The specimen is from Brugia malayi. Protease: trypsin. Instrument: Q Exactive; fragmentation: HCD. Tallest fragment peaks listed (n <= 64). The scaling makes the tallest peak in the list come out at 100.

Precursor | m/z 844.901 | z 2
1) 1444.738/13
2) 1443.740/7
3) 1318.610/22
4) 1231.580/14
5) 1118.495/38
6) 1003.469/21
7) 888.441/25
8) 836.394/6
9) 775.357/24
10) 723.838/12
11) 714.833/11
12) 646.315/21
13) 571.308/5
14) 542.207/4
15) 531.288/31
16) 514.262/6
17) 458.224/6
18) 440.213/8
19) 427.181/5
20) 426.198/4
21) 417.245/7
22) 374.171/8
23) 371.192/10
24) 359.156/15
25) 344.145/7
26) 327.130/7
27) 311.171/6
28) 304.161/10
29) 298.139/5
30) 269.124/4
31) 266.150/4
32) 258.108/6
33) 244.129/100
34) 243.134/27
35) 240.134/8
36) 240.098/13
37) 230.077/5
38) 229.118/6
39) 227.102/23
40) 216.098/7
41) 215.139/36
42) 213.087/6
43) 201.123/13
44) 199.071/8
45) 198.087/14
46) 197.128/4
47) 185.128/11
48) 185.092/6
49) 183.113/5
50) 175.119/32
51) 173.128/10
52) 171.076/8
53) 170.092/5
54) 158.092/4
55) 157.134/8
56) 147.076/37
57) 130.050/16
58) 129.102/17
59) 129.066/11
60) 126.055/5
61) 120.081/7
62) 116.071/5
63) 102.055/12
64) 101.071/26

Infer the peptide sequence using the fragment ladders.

Neutral mass 1687.787 Da (precursor m/z 844.901, 2+).

The y-ion series, read from the C-terminus, with a start of 19.018 (water plus a proton):
y1 175.119: +156.101 = R
y2 304.161: +129.042 = E
y3 417.245: +113.084 = L/I
y4 531.288: +114.043 = N
y5 646.315: +115.027 = D
y6 775.357: +129.042 = E
y7 888.441: +113.084 = L/I
y8 1003.469: +115.028 = D
y9 1118.495: +115.026 = D
y10 1231.580: +113.085 = L/I
y11 1318.610: +87.030 = S
Final y -> MH+: 370.18 = a gap (residues unknown)

b ladder, read from the N-terminal end, beginning with a proton (1.007):
b2 243.134: +242.127 = a gap that could be E + L/I, or K + N
b3 371.192: +128.058 = Q
b4 458.224: +87.032 = S
b5 571.308: +113.084 = L/I

So far the sequence reads (242.127 Da)QSLDDLEDNLER, with masses in place of the unread parts. L is written for L/I.

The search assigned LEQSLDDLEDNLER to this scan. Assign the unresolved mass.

242.127: LE, 242.127 by calculation
The peptide's calculated mass is 1687.790 Da.

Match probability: 99%
Assignments:
1118.495,y9
215.139,a2
175.119,y1
531.288,y4
243.134,b2
101.071,imm(Q)
888.441,y7
775.357,y6
1318.610,y11
1003.469,y8
646.315,y5
198.087,QS-H2O internal
1231.580,y10
240.098,EQ-H2O internal
201.123,SL internal
723.838,y12(2+)
102.055,imm(E)
714.833,y12-H2O(2+)
371.192,b3
173.128,SL-CO internal
304.161,y2
440.213,b4-H2O
344.145,LDD internal
417.245,y3
216.098,QS internal
458.224,b4
258.108,EQ internal
229.118,LD internal
836.394,precursor-NH3(2+)
514.262,y4-NH3
571.308,b5
183.113,SL-H2O internal
230.077,DN internal
158.092,y1-NH3